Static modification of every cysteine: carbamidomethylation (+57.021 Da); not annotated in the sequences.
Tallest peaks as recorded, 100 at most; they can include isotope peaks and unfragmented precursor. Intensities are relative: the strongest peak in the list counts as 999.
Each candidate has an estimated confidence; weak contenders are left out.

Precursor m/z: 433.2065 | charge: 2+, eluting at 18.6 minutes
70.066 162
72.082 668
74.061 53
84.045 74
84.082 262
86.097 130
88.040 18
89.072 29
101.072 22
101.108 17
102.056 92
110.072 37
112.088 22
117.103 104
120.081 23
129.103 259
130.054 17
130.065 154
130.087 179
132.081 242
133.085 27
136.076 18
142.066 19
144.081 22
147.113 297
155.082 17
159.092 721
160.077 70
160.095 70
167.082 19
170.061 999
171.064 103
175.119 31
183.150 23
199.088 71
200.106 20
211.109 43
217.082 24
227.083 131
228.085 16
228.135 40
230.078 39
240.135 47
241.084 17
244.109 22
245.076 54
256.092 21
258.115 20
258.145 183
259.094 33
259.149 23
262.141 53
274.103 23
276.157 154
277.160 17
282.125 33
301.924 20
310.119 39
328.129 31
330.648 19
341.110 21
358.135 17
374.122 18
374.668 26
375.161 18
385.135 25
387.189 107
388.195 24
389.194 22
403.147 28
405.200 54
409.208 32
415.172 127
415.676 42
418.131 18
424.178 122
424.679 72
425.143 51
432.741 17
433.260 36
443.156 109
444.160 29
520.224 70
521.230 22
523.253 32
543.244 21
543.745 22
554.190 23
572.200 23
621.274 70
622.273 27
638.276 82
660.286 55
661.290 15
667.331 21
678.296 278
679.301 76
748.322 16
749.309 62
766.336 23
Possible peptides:
1) VQDNFDK (firm, 99%)
Modified residues: none; Share of listed intensity explained: 28%; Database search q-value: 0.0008; Protein's organism: Homo sapiens; Measured neutral mass: 864.398 Da
Peak labels: {"147.113": "y1", "262.141": "y2", "409.208": "y3", "523.253": "y4", "638.276": "y5", "766.336": "y6", "228.135": "b2", "129.103": "y1-18", "130.087": "y1-17", "748.322": "y6-18", "749.309": "y6-17", "374.668": "y6-18^2", "375.161": "y6-17^2", "211.109": "b2-17", "358.135": "int QDN", "72.082": "Imm-V", "84.045": "Imm-Q-17", "84.082": "Imm-K-17", "88.040": "Imm-D", "101.072": "Imm-Q", "101.108": "Imm-K", "120.081": "Imm-F"}

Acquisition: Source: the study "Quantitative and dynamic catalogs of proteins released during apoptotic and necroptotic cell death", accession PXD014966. The analysed material came from Homo sapiens. Sample conditions: time: 7 h; method: label-free. Enzyme: trypsin. Fragmentation: HCD.